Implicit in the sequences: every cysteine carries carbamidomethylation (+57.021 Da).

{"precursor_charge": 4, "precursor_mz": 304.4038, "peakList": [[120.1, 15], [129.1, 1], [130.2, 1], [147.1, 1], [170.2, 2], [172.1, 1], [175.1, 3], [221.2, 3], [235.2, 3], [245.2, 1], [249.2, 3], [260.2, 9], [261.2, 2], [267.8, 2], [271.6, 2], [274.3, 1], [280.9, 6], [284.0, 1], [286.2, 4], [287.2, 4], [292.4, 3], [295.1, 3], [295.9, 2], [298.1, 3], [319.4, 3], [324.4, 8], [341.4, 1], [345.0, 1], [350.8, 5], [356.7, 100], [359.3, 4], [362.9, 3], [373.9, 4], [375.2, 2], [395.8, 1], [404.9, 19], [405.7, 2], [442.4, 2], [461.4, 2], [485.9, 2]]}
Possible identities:
- FPSHFSHDLK, 0.98
Modified residues: none
Residues whose order the peaks leave open: P2-H4, F5-D8, L9-K10
Fragment annotation:
m/z 120.1: F immonium
m/z 260.2: y2
m/z 356.7: y9^3
m/z 373.9: y6^2

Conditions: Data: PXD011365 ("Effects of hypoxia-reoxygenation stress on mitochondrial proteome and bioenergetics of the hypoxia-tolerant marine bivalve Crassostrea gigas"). Species of origin: Magallana gigas. Recorded for this sample: material: gill mitochondria; extract: phosphoprotein-enriched mitochondrial proteins. Digestion was done with trypsin. Fragment masses are of low resolution, good to about 0.5 m/z.